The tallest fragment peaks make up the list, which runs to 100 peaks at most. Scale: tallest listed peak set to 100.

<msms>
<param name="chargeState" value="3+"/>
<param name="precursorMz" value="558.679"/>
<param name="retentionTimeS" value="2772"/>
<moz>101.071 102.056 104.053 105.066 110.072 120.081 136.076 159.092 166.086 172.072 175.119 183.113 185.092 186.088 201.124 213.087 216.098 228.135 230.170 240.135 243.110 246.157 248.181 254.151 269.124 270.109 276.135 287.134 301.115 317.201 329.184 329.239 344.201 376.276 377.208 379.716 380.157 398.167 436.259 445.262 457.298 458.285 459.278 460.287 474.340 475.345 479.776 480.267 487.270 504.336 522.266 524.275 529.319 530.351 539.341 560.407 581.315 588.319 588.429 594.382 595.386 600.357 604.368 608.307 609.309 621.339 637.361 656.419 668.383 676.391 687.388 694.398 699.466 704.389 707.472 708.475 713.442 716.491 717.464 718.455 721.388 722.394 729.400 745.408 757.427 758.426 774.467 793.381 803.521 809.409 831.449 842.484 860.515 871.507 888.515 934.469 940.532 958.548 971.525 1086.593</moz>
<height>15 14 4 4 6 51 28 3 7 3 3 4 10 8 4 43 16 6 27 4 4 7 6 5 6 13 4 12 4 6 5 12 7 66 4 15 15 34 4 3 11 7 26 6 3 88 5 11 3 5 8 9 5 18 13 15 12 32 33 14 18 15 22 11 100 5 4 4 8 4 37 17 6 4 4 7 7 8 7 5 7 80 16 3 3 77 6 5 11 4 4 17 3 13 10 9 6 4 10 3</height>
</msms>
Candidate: (tmt)-SVGDVALSQIVK(tmt)
Probability: 0.99
Modifications: a TMT 6/10/11-plex tag on the N-terminus and a TMT 6/10/11-plex tag on K12; Formula: C69[13C]8H134N16[15N]2O22; Calculated monoisotopic mass: 1673.0129 Da; Explained intensity: 31%; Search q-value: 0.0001; Protein match: Activating signal cointegrator 1 complex subunit 3 (Ascc3, F1LPQ2)
Ion assignments:
imm Q	101.071
tag ion	230.170
b1	317.201
int. LSQ	329.184
y1	376.276
y2	475.345
b4	588.319
y3	588.429
b5	687.388
y4-NH3	699.466
y4	716.491
b6	758.426
y5	803.521
b7	871.507
b8-H2O	940.532
b8	958.548
b9	1086.593

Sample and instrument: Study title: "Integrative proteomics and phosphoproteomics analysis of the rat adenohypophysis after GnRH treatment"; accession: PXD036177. The sample under study is from Rattus norvegicus. Recorded for this sample: material: adenohypophysis; multiplexed conditions: negative control and GnRH (gonadorelin) treated. The protease used was trypsin. Spectra were acquired by HCD fragmentation; the instrument was Q Exactive HF.